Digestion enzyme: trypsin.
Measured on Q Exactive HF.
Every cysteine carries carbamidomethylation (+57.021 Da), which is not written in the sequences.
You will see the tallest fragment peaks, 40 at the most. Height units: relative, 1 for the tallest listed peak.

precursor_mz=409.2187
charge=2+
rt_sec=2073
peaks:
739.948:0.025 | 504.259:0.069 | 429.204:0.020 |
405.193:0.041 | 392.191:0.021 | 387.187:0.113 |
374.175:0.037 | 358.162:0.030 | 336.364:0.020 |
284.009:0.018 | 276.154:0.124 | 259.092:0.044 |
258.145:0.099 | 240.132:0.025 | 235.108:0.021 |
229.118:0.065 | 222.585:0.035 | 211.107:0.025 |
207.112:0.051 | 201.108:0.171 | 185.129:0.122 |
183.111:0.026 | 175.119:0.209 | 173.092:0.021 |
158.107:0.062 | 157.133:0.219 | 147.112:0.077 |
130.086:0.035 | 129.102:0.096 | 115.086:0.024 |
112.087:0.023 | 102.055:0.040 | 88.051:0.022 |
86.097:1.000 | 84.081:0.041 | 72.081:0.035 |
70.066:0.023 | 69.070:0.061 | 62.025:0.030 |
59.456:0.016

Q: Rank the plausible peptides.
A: IAEVEEK
Estimated confidence: 0.95
Close rivals: nothing close

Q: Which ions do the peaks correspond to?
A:
mz,ion
147.112,y1+
276.154,y2+
405.193,y3+
504.259,y4+
185.129,b2+
129.102,y1-H2O+
130.086,y1-NH3+
258.145,y2-H2O+
387.187,y3-H2O+
157.133,a2+
211.107,EV-H2O internal
229.118,EV internal
259.092,EE internal
358.162,EVE internal
72.081,Imm-V
84.081,Imm-K-NH3
86.097,Imm-L/I
102.055,Imm-E

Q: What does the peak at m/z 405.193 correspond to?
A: m/z 405.193 = y3+; the last 3 residues (EEK), charge 1+.

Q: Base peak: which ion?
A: You are looking at Imm-L/I at m/z 86.097, which corresponds to the immonium ion of leucine or isoleucine.

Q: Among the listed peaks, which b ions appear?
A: b2.